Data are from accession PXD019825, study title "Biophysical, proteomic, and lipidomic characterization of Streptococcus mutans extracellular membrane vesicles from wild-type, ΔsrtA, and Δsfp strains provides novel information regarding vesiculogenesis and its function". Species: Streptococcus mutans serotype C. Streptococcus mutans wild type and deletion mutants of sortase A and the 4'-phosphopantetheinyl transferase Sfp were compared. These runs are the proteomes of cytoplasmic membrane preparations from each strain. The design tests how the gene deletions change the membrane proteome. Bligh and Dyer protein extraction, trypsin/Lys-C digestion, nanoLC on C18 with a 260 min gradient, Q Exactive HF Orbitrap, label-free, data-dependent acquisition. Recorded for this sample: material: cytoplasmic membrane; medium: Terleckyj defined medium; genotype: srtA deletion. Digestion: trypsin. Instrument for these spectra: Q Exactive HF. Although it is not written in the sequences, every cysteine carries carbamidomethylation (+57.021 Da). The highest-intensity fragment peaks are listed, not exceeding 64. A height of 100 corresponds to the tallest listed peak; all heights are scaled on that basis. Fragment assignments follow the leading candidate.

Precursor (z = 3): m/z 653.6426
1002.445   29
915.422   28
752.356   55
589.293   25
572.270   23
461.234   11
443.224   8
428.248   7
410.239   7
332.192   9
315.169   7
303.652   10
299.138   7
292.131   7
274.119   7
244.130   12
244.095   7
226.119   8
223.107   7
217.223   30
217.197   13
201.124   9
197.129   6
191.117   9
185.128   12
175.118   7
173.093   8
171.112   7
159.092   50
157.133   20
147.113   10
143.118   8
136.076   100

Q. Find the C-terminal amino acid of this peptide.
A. The residue is lysine (K).

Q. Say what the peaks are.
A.
m/z 136.076: Y immonium
m/z 752.356: y6
m/z 159.092: W immonium
m/z 1002.445: y8
m/z 915.422: y7
m/z 589.293: y5
m/z 572.270: y5-NH3
m/z 157.133: a2
m/z 244.130: int. ATA
m/z 185.128: b2
m/z 461.234: y4
m/z 147.113: y1
m/z 201.124: y2-NH3
m/z 332.192: y3
m/z 143.118: int. AV-CO
m/z 443.224: y4-H2O
m/z 226.119: int. ATA-H2O
m/z 173.093: int. AT
m/z 315.169: y3-NH3
m/z 274.119: int. WS
m/z 292.131: int. YQ
m/z 410.239: b5-H2O
m/z 428.248: b5
m/z 171.112: int. AV

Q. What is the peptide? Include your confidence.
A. LATAAVEDWSYYQENAK
Estimated probability: 99%
Lower-ranked matches: none